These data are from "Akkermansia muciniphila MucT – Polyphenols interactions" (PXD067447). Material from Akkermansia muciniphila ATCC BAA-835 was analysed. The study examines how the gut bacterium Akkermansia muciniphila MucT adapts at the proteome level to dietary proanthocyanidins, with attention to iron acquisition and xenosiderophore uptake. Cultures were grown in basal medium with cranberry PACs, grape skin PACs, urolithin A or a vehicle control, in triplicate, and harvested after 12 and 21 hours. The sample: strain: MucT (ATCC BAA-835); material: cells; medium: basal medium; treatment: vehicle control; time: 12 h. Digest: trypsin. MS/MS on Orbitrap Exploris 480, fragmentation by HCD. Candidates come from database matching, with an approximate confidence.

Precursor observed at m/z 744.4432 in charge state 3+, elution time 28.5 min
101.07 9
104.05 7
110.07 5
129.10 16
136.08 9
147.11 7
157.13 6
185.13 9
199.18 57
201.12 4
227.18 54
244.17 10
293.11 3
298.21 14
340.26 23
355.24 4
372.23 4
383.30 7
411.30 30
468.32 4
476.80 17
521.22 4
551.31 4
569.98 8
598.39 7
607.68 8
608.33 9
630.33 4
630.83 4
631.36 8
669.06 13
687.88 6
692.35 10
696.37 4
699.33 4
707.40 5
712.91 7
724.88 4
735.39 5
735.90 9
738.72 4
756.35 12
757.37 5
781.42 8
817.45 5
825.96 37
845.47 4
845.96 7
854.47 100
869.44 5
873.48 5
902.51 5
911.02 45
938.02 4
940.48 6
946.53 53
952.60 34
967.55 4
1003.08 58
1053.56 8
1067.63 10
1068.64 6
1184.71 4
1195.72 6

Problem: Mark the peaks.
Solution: 147.11 [y1], 598.39 [y5], 952.60 [y8], 476.80 [y8++], 1067.63 [y9], 1195.72 [y10], 712.91 [y12++], 825.96 [y14++], 854.47 [y15++], 911.02 [y16++], 946.53 [y17++], 1003.08 [y18++], 669.06 [y18+++], 227.18 [b2], 340.26 [b3], 411.30 [b4], 129.10 [y1-H2O], 817.45 [y14-NH3++], 845.47 [y15-H2O++], 845.96 [y15-NH3++], 902.51 [y16-NH3++], 938.02 [y17-NH3++], 631.36 [b12-H2O++], 199.18 [a2], 383.30 [a4], 157.13 [IA-CO internal], 185.13 [IA internal], 298.21 [IIA internal], 355.24 [LQI internal], 699.33 [PETQKD internal], 101.07 [Q immonium]

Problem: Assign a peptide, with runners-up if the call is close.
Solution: {"LIIAIGPETQKDPTRPLQIK": "99%"}